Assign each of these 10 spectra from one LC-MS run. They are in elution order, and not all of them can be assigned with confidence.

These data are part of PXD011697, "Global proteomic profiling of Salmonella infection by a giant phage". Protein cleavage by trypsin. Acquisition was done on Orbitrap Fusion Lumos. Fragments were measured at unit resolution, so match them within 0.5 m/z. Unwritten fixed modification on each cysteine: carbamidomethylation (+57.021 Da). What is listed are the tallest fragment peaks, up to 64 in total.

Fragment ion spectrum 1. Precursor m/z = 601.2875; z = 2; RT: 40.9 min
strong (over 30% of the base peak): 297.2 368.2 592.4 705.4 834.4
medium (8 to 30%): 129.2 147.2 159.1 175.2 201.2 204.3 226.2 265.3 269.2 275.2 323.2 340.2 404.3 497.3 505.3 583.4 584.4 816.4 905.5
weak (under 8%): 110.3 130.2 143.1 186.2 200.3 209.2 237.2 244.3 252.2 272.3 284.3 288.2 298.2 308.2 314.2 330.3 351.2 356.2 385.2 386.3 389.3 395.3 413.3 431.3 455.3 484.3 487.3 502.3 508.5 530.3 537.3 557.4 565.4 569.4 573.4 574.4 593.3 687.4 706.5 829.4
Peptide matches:
#1 [Gln->pyro-Glu]-QNAAELSTEAGK 99%
Fragment matches: 297.2 = b3, 705.4 = y7, 368.2 = b4, 834.4 = y8, 275.2 = y3, 269.2 = a3, 226.2 = b2, 505.3 = y5, 204.3 = y2, 497.3 = b5, 340.2 = a4, 905.5 = y9, 404.3 = y4, 816.4 = y8-18, 129.2 = y1-18, 147.2 = y1, 351.2 = b4-17, 574.4 = y6-18, 386.3 = y4-18, 706.5 = y7 13C, 186.2 = y2-18, 487.3 = y5-18, 687.4 = y7-18, 209.2 = b2-17

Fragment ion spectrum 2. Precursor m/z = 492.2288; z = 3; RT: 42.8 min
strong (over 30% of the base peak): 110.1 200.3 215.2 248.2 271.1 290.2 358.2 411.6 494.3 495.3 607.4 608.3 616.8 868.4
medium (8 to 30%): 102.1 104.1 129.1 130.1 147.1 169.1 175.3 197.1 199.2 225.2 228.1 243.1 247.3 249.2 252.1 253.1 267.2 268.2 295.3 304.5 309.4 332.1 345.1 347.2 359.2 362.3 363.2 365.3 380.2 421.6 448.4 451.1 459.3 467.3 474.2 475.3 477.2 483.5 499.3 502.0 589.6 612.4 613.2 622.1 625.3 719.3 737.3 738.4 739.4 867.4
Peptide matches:
#1 LEHNIMELHSHD 99%
Fragment matches: 110.1 = imm H, 411.6 = y10^3, 607.4 = b5, 494.3 = b4, 608.3 = y5, 495.3 = y4, 358.2 = y3, 215.2 = a2, 271.1 = y2, 868.4 = y7, 616.8 = y10^2, 290.2 = y7^3, 737.3 = y6, 380.2 = b3, 104.1 = imm M, 362.3 = b3-18, 243.1 = b2, 359.2 = y3 13C, 477.2 = b4-17 or y4-18, 867.4 = b7

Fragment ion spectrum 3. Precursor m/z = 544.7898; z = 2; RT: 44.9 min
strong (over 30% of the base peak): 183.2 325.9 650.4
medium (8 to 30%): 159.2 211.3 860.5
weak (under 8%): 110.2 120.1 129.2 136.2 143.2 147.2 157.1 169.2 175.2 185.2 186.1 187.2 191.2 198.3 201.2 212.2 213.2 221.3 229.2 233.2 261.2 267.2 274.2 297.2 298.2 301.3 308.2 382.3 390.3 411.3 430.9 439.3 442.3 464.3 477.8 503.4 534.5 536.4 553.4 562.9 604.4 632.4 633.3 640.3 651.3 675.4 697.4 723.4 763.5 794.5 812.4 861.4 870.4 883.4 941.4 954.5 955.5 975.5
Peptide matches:
#1 LDPLPYSQR 95%
#2 LDPIPYSQR 5%
Mass alone cannot separate the I and L versions.
Fragment matches, assuming the first: 650.4 = y5, 325.9 = y5^2, 860.5 = y7, 211.3 = b2-18, 136.2 = imm Y, 651.3 = y5 13C, 201.2 = a2, 229.2 = b2, 430.9 = y7^2, 763.5 = y6, 553.4 = y4, 390.3 = y3, 633.3 = y5-17, 175.2 = y1, 861.4 = y7 13C, 382.3 = y6^2, 411.3 = a4

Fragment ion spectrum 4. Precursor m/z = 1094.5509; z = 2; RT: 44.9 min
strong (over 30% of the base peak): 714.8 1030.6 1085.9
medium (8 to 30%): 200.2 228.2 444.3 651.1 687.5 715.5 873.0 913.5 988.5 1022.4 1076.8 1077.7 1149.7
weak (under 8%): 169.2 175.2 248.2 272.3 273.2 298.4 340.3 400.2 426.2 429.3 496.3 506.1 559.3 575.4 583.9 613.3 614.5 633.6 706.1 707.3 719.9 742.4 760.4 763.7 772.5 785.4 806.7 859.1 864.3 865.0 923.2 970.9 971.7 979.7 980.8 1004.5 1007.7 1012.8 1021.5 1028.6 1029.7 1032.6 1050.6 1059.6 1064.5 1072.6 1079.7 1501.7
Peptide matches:
#1 NLSESNDYVPRPESRPVTK 99%
Fragment matches: 1085.9 = prec-18^2, 714.8 = y12^2, 687.5 = y6, 873.0 = y15^2 or b15^2, 1149.7 = y10-17, 913.5 = y8, 1022.4 = b9, 444.3 = b4 or y4, 200.2 = a2, 228.2 = b2, 760.4 = b7, 583.9 = y10^2, 772.5 = y13^2, 298.4 = b3-17, 633.6 = y11^2, 426.2 = b4-18, 248.2 = y2, 742.4 = b7-18, 1501.7 = b13, 1004.5 = b9-18

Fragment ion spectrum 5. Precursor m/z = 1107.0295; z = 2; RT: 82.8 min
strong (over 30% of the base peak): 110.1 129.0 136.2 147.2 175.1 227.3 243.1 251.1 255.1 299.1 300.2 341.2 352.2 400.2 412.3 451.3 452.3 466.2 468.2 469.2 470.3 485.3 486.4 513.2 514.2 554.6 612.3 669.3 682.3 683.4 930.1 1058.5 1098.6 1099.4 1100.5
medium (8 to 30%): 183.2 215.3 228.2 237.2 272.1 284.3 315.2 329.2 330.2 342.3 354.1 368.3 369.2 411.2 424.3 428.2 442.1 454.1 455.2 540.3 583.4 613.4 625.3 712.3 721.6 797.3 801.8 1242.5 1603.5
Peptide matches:
#1 AAEAGLVVFDAAPGFDSEAGYR 90%
Fragment matches: 513.2 = b6, 485.3 = a6, 683.4 = a8, 136.2 = imm Y, 175.1 = y1, 682.3 = y6, 400.2 = b5, 466.2 = y4, 612.3 = b7, 797.3 = y7, 272.1 = b3, 801.8 = y15^2, 315.2 = a4

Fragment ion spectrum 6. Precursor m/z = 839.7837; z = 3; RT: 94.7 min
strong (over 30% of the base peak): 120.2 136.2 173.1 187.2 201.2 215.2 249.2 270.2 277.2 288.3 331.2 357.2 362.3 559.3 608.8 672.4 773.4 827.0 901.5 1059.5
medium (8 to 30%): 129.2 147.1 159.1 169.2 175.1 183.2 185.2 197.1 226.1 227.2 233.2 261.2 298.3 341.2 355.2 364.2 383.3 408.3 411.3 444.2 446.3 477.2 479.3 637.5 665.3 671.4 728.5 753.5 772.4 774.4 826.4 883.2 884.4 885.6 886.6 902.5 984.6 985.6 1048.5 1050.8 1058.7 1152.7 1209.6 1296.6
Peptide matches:
#1 TIFIGGGTPSLLSGPAM[Oxidation]QTLLDGVR 65%
#2 TLFIGGGTPSLLSGPAM[Oxidation]QTLLDGVR 30%
Mass alone cannot separate the I and L versions.
Fragment matches, assuming the first: 187.2 = a2, 215.2 = b2, 331.2 = y3, 362.3 = b3, 901.5 = y8, 608.8 = y11^2, 120.2 = imm F, 773.4 = y7, 559.3 = y5, 672.4 = y6, 446.3 = y4, 637.5 = y12^2, 826.4 = b9-18, 175.1 = y1, 197.1 = b2-18, 728.5 = y14-18^2, 902.5 = y8 13C, 1048.5 = y9, 984.6 = y20-18^2, 774.4 = y7 13C

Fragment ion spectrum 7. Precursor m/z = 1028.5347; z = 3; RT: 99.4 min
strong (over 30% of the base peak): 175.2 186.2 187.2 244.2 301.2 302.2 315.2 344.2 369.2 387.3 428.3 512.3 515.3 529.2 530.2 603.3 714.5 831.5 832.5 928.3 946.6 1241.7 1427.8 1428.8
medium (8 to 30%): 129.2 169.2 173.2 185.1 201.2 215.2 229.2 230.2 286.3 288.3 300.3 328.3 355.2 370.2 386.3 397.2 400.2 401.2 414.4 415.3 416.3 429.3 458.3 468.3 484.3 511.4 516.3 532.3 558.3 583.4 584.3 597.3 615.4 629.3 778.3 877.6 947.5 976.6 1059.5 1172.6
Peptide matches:
#1 TLDAVSVHIKVEYEANDGLLSDINAQIR 85%
Fragment matches: 301.2 = y5^2, 1428.8 = y13, 244.2 = y4^2, 529.2 = b14^3, 175.2 = y1, 714.5 = y6, 215.2 = b2, 584.3 = y5-17, 415.3 = y7^2, 629.3 = b17^3, 583.4 = y5-18, 288.3 = y2

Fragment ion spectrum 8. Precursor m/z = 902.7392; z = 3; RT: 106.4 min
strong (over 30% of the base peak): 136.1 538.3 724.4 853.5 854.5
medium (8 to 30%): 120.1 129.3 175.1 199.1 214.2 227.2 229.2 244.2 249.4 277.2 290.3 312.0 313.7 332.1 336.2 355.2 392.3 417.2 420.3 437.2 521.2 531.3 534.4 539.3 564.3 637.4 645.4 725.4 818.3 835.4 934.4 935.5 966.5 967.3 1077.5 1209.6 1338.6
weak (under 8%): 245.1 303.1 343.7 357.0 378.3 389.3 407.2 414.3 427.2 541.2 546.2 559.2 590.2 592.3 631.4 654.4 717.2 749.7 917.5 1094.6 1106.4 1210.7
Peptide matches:
#1 FEDESLNVGDYVEDQIESVTFDR 99%
Fragment matches: 853.5 = y7, 724.4 = y6, 538.3 = y4, 136.1 = imm Y, 854.5 = y7 13C, 966.5 = y8, 539.3 = y4 13C, 835.4 = b7, 175.1 = y1, 120.1 = imm F, 437.2 = y3, 521.2 = b4, 277.2 = b2, 392.3 = b3, 637.4 = y5, 1077.5 = y9-17, 934.4 = b8, 1209.6 = y10, 290.3 = y2, 967.3 = y8 13C, 725.4 = y6 13C, 420.3 = y3-17, 935.5 = b8 13C, 818.3 = b7-17, 1338.6 = y11, 590.2 = b5-18, 427.2 = y7^2, 1106.4 = b10, 1210.7 = y10 13C, 1094.6 = y9, 917.5 = b8-17

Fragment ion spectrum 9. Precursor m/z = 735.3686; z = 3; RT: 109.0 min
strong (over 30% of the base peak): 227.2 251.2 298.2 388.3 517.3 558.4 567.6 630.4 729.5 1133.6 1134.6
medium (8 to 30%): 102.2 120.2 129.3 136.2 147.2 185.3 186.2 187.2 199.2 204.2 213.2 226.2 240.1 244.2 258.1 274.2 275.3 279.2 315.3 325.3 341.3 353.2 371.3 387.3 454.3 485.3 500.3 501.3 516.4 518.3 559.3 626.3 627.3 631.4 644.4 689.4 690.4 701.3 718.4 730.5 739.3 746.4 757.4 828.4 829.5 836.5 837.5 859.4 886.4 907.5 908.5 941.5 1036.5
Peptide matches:
#1 EQITDGLENAPEAFMGLLAGK 99%
Fragment matches: 567.6 = y11^2, 729.5 = prec-18^3, 1133.6 = y11, 1134.6 = y11 13C, 558.4 = y6, 251.2 = y5^2, 388.3 = y4, 907.5 = y9, 258.1 = b2, 275.3 = y3, 120.2 = imm F, 836.5 = y8, 240.1 = b2-18, 689.4 = y7, 757.4 = b7, 908.5 = y9 13C, 204.2 = y2, 353.2 = b3-18, 644.4 = b6, 886.4 = b8, 454.3 = b4-18 or y9^2, 626.3 = b6-18, 371.3 = b3 or y4-17, 1036.5 = y10, 559.3 = y6 13C, 102.2 = a1, 837.5 = y8 13C, 690.4 = y7 13C, 147.2 = y1

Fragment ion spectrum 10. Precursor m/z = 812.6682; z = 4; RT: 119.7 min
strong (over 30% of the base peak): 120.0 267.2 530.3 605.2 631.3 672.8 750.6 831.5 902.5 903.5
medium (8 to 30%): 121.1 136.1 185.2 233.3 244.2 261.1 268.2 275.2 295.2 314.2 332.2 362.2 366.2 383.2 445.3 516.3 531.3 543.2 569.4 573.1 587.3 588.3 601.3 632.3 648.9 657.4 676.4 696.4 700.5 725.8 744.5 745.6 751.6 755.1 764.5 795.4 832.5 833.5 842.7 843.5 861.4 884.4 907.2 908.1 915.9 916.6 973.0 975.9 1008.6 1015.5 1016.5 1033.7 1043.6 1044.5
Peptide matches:
#1 FFAQYGVTTTHFVPSM[Oxidation]LAAFIASLTPASAGK 99%
Fragment matches: 120.0 = imm F, 530.3 = y6, 631.3 = y7, 902.5 = y10, 831.5 = y9, 267.2 = a2, 903.5 = y10 13C, 750.6 = b13^2, 295.2 = b2, 832.5 = y9 13C, 744.5 = y8, 632.3 = y7 13C, 531.3 = y6 13C, 1015.5 = b9 or y11, 915.9 = b16^2, 362.2 = y4, 366.2 = b3, 696.4 = b6-18, 1043.6 = b19^2, 136.1 = imm Y, 745.6 = y8 13C, 657.4 = b5, 275.2 = y3, 842.7 = b15^2